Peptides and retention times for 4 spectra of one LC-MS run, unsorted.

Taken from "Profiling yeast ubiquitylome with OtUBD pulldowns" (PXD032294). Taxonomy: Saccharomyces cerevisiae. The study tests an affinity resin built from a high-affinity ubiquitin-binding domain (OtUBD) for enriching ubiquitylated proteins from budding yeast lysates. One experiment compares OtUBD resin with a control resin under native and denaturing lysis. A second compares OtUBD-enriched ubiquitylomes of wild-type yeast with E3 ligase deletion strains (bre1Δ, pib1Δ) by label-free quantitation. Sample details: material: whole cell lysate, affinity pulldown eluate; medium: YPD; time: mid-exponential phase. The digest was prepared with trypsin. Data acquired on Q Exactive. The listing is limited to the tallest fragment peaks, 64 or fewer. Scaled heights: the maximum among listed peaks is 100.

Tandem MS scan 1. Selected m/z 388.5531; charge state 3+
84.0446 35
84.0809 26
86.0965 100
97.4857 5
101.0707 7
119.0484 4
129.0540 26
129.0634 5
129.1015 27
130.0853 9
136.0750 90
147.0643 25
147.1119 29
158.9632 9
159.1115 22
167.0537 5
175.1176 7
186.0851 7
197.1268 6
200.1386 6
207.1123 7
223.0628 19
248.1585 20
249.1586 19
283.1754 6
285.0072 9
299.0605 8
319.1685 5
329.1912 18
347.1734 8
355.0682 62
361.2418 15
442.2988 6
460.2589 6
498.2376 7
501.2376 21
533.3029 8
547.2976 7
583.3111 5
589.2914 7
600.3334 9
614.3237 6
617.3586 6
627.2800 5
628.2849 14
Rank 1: KAM(+15.99)LSQQITK
Conf.: 99%
Lower-ranked matches: n/a
Labelled peaks:
imm(Q-17) 84.0446
imm(K-17) 84.0809
imm(L/I) 86.0965
imm(Q) 101.0707
y1-18 129.1015
y1-17 130.0853
y1 147.1119
b2 200.1386
y2 248.1585
b3-64 283.1754
b3 347.1734
y3 361.2418
b4 460.2589
b5 547.2976
y5-17 600.3334
y5 617.3586
Recorded at 38.4 min

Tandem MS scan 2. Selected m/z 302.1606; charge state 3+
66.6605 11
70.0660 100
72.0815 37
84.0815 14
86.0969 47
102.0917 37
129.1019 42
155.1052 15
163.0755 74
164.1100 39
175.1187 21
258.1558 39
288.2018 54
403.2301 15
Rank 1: RTPM(+15.99)DLR
Conf.: 99%
Lower-ranked matches: n/a
Labelled peaks:
imm(P) 70.0660
imm(L/I) 86.0969
y1 175.1187
b2 258.1558
y2 288.2018
y3 403.2301
Recorded at 29.5 min

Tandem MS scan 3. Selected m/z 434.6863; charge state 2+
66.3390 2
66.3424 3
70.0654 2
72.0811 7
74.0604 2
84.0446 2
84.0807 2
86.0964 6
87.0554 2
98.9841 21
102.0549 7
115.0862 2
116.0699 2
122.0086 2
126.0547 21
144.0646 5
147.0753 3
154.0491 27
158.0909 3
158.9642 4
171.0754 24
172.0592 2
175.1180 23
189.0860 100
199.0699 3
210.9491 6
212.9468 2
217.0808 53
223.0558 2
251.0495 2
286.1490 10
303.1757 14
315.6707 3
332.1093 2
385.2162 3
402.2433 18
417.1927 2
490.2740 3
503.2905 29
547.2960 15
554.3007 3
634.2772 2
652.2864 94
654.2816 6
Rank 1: SEC(+45.99)TVQR
Conf.: 99%
Lower-ranked matches: n/a
Labelled peaks:
imm(V) 72.0811
imm(T) 74.0604
imm(E-18) 84.0446
imm(E) 102.0549
y1-17 158.0909
y1 175.1180
a2 189.0860
b2-18 199.0699
b2 217.0808
int. C(+45.99)T-28 223.0558
int. C(+45.99)T 251.0495
y2-17 286.1490
y2 303.1757
y3-17 385.2162
y3 402.2433
y4 503.2905
y5-18 634.2772
y5 652.2864
Recorded at 41.0 min

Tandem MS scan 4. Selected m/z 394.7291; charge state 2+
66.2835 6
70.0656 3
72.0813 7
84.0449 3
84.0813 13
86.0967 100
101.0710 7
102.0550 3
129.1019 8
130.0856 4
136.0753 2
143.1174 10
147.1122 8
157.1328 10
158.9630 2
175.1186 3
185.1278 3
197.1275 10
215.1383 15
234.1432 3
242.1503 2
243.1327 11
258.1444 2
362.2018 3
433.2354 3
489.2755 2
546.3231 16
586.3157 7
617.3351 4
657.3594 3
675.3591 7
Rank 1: LELAQSK
Conf.: 99%
Lower-ranked matches: n/a
Labelled peaks:
imm(E-18) 84.0449
imm(K-17) 84.0813
imm(L/I) 86.0967
imm(Q) 101.0710
imm(E) 102.0550
y1-18 129.1019
y1-17 130.0856
y1 147.1122
int. LA-28 157.1328
int. LA 185.1278
a2 215.1383
y2 234.1432
b2 243.1327
y3 362.2018
y4 433.2354
y5 546.3231
y6-18 657.3594
y6 675.3591
Recorded at 42.4 min